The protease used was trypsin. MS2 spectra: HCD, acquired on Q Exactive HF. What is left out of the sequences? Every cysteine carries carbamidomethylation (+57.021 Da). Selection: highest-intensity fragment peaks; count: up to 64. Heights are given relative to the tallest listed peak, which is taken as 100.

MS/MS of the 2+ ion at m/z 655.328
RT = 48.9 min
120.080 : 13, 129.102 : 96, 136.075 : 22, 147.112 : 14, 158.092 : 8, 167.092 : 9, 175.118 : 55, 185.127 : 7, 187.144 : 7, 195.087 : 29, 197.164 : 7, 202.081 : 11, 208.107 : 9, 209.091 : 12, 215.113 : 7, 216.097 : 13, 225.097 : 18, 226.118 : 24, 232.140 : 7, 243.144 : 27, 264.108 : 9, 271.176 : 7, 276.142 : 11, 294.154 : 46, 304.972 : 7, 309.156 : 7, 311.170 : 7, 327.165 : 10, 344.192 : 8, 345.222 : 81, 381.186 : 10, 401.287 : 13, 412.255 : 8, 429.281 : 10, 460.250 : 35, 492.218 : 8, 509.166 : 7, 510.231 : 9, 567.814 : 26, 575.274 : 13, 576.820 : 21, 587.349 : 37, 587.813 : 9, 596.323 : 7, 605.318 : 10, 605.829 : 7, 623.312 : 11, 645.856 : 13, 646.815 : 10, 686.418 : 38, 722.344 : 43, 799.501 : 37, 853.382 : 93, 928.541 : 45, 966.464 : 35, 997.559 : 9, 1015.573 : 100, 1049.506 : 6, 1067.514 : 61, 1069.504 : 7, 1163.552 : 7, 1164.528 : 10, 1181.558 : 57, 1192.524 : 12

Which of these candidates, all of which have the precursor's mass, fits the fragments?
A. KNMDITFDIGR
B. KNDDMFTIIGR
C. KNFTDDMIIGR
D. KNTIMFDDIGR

D - KNTIMFDDIGR.

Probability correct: 99%
Annotation: 120.080 (F immonium), 158.092 (y1-NH3), 175.118 (y1), 215.113 (y2-NH3), 216.097 (int(NT)), 226.118 (b2-NH3), 232.140 (y2), 243.144 (b2), 327.165 (b3-NH3), 344.192 (b3), 345.222 (y3), 460.250 (y4), 509.166 (int(MFDD)), 575.274 (y5), 646.815 (prec-NH3(2+)), 722.344 (y6), 853.382 (y7), 966.464 (y8), 1049.506 (y9-H2O), 1067.514 (y9), 1163.552 (y10-H2O), 1164.528 (y10-NH3), 1181.558 (y10)